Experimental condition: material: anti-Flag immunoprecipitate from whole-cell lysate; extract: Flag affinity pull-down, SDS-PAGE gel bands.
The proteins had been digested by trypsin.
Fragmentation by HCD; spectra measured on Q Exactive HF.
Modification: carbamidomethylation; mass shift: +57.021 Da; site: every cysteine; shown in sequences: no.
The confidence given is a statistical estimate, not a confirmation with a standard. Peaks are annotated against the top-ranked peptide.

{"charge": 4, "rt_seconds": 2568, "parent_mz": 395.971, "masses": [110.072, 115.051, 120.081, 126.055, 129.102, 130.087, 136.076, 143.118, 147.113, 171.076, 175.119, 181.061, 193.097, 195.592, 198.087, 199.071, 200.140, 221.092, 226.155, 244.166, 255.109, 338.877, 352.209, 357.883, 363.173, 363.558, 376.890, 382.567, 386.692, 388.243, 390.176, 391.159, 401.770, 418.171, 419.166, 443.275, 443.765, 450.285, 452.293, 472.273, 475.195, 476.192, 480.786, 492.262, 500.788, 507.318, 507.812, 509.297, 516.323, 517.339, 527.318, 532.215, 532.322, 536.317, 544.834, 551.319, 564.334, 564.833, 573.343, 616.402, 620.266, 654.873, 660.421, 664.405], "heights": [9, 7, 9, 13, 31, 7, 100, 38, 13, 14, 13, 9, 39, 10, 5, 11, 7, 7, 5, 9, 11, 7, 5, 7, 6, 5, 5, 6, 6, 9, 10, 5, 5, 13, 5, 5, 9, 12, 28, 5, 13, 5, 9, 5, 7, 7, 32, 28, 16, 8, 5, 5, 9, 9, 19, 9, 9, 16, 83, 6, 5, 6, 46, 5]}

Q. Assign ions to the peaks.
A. GG internal at 115.05, imm. F at 120.08, y1-H2O+ at 129.10, y1-NH3+ at 130.09, imm. Y at 136.08, y1+ at 147.11, GY-CO internal at 193.10, b2-H2O+ at 198.09, b2-NH3+ at 199.07, GY internal at 221.09, TK(+14.02)-H2O internal at 226.16, TK(+14.02) internal at 244.17, b3-H2O+ at 255.11, y9+++ at 363.56, y10+++ at 382.57, y6++ at 401.77, b4-H2O+ at 418.17, y3+ at 450.29, y7++ at 452.29, b5-H2O+ at 475.20, y8-H2O++ at 507.32, y8-NH3++ at 507.81, y8++ at 516.32, b6-H2O+ at 532.22, y9-NH3++ at 536.32, y9++ at 544.83, y10-H2O++ at 564.33, y10-NH3++ at 564.83, y10++ at 573.34, y11++ at 654.87, y5+ at 660.42

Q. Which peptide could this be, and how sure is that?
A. QSGYGGQTK(+14.02)PIFRK
Reliability: high
Other candidates: none close

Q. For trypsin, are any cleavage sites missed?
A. The number of missed sites is 1: after R13.